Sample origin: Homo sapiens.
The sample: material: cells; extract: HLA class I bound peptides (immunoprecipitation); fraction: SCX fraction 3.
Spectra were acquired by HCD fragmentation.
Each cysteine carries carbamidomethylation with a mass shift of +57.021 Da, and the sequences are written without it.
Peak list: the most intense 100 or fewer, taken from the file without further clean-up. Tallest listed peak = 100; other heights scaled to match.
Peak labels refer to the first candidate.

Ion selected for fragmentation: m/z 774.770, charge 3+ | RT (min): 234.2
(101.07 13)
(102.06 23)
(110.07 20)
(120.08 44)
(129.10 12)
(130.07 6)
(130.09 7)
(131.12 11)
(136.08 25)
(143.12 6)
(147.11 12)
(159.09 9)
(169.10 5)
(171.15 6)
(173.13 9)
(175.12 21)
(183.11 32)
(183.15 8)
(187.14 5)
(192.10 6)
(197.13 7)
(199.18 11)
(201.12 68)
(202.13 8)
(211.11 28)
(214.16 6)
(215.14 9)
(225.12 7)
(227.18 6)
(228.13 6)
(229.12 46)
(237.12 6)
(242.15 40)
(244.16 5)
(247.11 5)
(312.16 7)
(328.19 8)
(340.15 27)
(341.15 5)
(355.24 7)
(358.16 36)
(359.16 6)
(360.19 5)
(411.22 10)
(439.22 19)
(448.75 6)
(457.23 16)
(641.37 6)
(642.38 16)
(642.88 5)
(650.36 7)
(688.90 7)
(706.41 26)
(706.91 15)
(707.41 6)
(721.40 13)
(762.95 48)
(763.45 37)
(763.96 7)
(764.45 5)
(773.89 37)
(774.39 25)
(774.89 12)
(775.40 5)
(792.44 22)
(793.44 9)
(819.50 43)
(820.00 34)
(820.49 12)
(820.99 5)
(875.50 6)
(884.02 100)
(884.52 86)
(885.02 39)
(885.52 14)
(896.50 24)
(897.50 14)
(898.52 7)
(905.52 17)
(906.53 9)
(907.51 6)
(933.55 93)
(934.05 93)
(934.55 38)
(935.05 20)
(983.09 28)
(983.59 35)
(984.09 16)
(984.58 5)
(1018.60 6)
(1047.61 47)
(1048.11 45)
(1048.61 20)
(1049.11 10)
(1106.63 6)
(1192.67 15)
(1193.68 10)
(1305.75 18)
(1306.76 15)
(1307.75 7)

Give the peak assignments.
175.12 y1; 642.38 y11^2+; 706.41 y12^2+; 762.95 y13^2+; 819.50 y14^2+; 884.02 y15^2+; 933.55 y16^2+; 983.09 y17^2+; 1047.61 y18^2+; 229.12 b2; 358.16 b3; 457.23 b4; 875.50 y15-17^2+; 211.11 b2-18; 340.15 b3-18; 439.22 b4-18; 102.06 a1; 201.12 a2; 187.14 int TI-28; 197.13 int TI-18; 199.18 int II-28; 214.16 int IQ-28; 215.14 int TI; 227.18 int II; 242.15 int IQ; 328.19 int VEV; 355.24 int IIQ; 101.07 imm(Q); 202.13 a2 13C; 341.15 b3-18 13C; 359.16 b3 13C; 706.91 y12^2+ 13C; 707.41 y12^2+ 13C2; 763.45 y13^2+ 13C; 763.96 y13^2+ 13C2; 820.00 y14^2+ 13C; 820.49 y14^2+ 13C2; 820.99 y14^2+ 13C3; 884.52 y15^2+ 13C; 885.02 y15^2+ 13C2; 885.52 y15^2+ 13C3; 934.05 y16^2+ 13C; 934.55 y16^2+ 13C2; 935.05 y16^2+ 13C3; 983.59 y17^2+ 13C; 984.09 y17^2+ 13C2; 984.58 y17^2+ 13C3; 1048.11 y18^2+ 13C; 1048.61 y18^2+ 13C2; 1049.11 y18^2+ 13C3

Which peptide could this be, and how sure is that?
#1 EVEVVEIIQATIIRQNQALR (highly likely, 90%)

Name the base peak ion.
The ion observed at m/z 884.02 is y15^2+. It represents the last 15 residues (EIIQATIIRQNQALR), charge 2+.

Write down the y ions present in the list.
y1, y11, y12, y13, y14, y15, y16, y17 and y18.